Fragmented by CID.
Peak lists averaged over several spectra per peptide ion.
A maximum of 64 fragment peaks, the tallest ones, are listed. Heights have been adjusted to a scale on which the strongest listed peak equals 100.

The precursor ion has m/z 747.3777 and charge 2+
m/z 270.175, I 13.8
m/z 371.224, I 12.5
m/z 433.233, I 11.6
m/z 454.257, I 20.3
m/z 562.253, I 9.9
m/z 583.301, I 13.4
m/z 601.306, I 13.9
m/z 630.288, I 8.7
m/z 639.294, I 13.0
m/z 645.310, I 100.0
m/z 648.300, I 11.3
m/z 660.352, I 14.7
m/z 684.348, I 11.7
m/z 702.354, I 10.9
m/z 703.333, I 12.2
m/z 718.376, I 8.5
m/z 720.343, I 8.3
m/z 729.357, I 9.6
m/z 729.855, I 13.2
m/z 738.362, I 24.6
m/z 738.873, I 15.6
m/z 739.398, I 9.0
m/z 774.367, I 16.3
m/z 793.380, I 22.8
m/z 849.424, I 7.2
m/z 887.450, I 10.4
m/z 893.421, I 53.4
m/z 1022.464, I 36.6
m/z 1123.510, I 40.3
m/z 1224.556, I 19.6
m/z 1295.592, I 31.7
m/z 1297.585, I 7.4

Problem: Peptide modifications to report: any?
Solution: Nope.

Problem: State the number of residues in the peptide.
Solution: 14 residues long.

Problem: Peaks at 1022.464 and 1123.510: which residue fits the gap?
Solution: That is a gap of 101.046, so it matches threonine (T) (residue mass 101.048).

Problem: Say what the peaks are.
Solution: b3 270.175 | b4 371.224 | y4 433.233 | b5-H2O 454.257 | y10^2 562.253 | b6-H2O 583.301 | b6 601.306 | y12-H2O^2 639.294 | y6 645.310 | y12^2 648.300 | b7-H2O 684.348 | b7 702.354 | prec-H2O^2 738.362 | prec-H2O^2 M+1 738.873 | y7-H2O 774.367 | b8 849.424 | y8 893.421 | y9 1022.464 | y10 1123.510 | y11 1224.556 | y12 1295.592

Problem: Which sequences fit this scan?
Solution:
1. VVATTETFPDTNAK 99%